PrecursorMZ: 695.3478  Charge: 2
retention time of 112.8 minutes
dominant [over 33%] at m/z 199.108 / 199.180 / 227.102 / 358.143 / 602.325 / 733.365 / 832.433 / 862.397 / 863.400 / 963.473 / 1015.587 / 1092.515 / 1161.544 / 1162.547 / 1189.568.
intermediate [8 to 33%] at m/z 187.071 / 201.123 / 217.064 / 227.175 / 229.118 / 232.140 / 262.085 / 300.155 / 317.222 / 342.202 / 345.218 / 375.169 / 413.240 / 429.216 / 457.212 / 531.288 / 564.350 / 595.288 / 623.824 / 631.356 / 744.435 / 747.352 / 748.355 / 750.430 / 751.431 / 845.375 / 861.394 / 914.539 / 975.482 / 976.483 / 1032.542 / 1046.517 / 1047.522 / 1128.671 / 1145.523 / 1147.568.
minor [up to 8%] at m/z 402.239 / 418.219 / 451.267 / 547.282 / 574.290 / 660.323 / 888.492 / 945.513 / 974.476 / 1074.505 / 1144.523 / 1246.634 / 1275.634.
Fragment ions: b2 at 201.12, internal-PEM at 358.14, internal-PEMV at 457.21, y4 at 531.29, y10^2 at 595.29, y5 at 602.33, y6 at 733.37, y7 at 832.43, y8 at 963.47, y9-18 at 1074.51, y9 at 1092.52, y10 at 1189.57
Suggested sequence: VTPEMVMAQVER, 99%
PTMs: none
Error: +1.3 ppm
Matched intensity: 33%
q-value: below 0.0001
Species: Chlorobaculum tepidum
Observed mass: 1388.681 Da
Stretches of unproven order: V1-T2, Q9-R12
Likely co-fragmented peptide: LLDALNSNQWGR (2+), giving b2 at 227.18, y2 at 232.14, b3 at 342.20, b4 at 413.24, y3 at 418.22, y5 at 660.32, y6 at 747.35, y7 at 861.39, y8 at 974.48

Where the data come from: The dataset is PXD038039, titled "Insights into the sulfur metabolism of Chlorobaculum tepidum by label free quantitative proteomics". The sample comes from Chlorobaculum tepidum TLS. Experimental condition: material: whole cell lysate; time: 20 hours post incubation. Enzymatic digestion was performed using trypsin. Acquired with HCD fragmentation.